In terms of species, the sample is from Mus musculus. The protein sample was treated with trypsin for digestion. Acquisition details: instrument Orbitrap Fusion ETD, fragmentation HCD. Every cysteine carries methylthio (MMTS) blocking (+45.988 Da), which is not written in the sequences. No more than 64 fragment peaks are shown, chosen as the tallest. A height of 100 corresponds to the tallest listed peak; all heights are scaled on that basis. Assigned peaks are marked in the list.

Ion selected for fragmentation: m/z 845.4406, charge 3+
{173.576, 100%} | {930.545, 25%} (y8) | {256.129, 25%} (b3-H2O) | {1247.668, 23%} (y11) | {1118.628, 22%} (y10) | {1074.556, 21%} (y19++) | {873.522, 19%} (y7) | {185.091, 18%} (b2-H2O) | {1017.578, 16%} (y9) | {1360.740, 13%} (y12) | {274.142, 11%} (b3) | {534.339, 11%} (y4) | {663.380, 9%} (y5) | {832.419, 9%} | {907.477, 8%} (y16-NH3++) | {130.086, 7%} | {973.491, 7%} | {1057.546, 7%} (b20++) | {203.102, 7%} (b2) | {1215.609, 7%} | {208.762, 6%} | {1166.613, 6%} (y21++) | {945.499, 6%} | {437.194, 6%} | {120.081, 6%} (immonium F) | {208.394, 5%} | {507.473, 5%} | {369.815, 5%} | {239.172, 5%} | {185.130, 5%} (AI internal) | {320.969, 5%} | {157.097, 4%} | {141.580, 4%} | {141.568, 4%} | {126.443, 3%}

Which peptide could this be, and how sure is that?
1) TTAIMADNIDKIETSGPLELFVR (confidence 0.99)